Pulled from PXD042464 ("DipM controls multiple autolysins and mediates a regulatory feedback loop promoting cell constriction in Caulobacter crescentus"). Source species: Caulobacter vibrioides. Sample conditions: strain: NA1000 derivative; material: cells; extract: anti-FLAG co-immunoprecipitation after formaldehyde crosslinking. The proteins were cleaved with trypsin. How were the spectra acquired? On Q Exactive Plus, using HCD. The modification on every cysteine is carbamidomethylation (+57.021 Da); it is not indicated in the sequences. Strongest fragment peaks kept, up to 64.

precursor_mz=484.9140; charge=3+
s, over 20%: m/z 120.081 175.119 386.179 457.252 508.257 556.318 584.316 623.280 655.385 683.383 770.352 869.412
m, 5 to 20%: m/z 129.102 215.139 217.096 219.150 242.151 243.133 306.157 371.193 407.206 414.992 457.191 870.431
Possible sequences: {"RDNVVVFDTTMR": "almost certain, 99%"}
Modifications: none | Formula: C61H101N19O20S | Monoisotopic mass: 1451.7191 Da | Precursor mass error: +0.7 ppm | Intensity explained: 81% | Cleavages seen: 8 of 11 | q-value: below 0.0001 | Species: Caulobacter vibrioides | Neutral mass: 1451.720 Da | Residues the ladder does not order: R1-N3
Assigned peaks:
m/z 120.08: imm(F)
m/z 175.12: y1+
m/z 306.16: y2+
m/z 386.18: b3+
m/z 407.21: y3+
m/z 508.26: y4+
m/z 556.32: a5+
m/z 584.32: b5+
m/z 623.28: y5+
m/z 655.39: a6+
m/z 683.38: b6+
m/z 770.35: y6+
m/z 869.41: y7+